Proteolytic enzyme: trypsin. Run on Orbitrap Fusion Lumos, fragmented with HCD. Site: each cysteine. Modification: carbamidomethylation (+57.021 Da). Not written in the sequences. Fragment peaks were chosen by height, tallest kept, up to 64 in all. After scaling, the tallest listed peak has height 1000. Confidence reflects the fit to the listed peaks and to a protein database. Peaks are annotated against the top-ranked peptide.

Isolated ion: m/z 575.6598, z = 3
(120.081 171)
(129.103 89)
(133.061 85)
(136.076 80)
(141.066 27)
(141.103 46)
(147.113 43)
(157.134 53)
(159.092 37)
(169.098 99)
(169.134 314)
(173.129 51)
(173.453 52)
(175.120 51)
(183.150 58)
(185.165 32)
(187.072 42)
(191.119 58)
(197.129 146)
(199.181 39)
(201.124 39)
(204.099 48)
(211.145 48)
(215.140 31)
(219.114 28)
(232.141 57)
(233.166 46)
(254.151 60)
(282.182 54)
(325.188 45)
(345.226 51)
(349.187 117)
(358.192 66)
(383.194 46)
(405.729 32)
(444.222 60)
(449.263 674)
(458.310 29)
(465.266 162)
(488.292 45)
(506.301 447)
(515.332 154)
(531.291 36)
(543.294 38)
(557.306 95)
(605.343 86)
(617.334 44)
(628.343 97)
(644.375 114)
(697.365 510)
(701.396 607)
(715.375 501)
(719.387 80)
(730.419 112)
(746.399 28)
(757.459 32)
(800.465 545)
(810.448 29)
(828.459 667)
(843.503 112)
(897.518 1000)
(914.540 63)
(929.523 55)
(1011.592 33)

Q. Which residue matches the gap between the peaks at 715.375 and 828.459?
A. Between the peaks lies a gap of 113.084, matching leucine or isoleucine (L/I), for which the residue mass is 113.084.

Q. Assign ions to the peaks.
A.
internal-PV-CO	169.134
internal-SI-CO	173.129
y1	175.120
internal-IP-CO	183.150
internal-GE	187.072
internal-PV	197.129
internal-SI	201.124
internal-IP	211.145
y2	232.141
internal-PVG	254.151
y3	345.226
b7-H2O++	349.187
b7++	358.192
internal-PVGE	383.194
b8-H2O++	405.729
b4	444.222
y9++	449.263
y4	458.310
y5	515.332
b5	557.306
b6	628.343
y6	644.375
b7-H2O	697.365
y7	701.396
b7	715.375
y8	800.465
b8-H2O	810.448
b8	828.459
y9	897.518

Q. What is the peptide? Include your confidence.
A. RTGEIASIPVGEGLLGR (very high, 99%)

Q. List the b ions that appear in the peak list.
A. b4, b5, b6, b7 and b8.